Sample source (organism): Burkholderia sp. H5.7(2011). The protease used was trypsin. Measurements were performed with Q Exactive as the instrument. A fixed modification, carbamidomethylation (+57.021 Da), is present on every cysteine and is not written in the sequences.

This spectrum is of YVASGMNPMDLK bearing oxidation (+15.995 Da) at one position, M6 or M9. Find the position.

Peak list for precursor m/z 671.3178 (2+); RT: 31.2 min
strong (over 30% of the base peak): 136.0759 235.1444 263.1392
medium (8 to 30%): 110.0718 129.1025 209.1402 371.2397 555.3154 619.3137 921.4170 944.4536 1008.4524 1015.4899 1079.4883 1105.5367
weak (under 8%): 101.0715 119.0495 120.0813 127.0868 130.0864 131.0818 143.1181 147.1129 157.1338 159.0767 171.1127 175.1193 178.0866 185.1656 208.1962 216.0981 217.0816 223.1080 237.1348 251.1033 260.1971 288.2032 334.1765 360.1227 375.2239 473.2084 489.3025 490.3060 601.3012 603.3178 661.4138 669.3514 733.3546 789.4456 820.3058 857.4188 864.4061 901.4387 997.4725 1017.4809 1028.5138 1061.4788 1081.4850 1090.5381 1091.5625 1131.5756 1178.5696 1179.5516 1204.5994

Modification site M9, peptide YVASGMNPM(+15.99)DLK. The ion evidence from y(5) at 619.3137 and y(6) at 733.3546 matches a modified M9 and not a modification on M6.

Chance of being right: 0.99
Fragment assignments: 147.11 is y(1); 260.20 is y(2); 375.22 is y(3); 619.31 is y(5); 733.35 is y(6); 921.42 is y(8); 1008.45 is y(9); 1079.49 is y(10); 263.14 is b(2); 334.18 is b(3); 129.10 is y(1)-H2O; 130.09 is y(1)-NH3; 555.32 is y(5)-CH4SO; 601.30 is y(5)-H2O; 857.42 is y(8)-CH4SO; 944.45 is y(9)-CH4SO; 1015.49 is y(10)-CH4SO; 1061.48 is y(10)-H2O; 235.14 is a(2); 131.08 is int AS-CO; 143.12 is int VA-CO; 159.08 is int AS; 171.11 is int VA; 216.10 is int ASG; 360.12 is int PM(+15.99)D; 473.21 is int PM(+15.99)DL; 136.08 is imm Y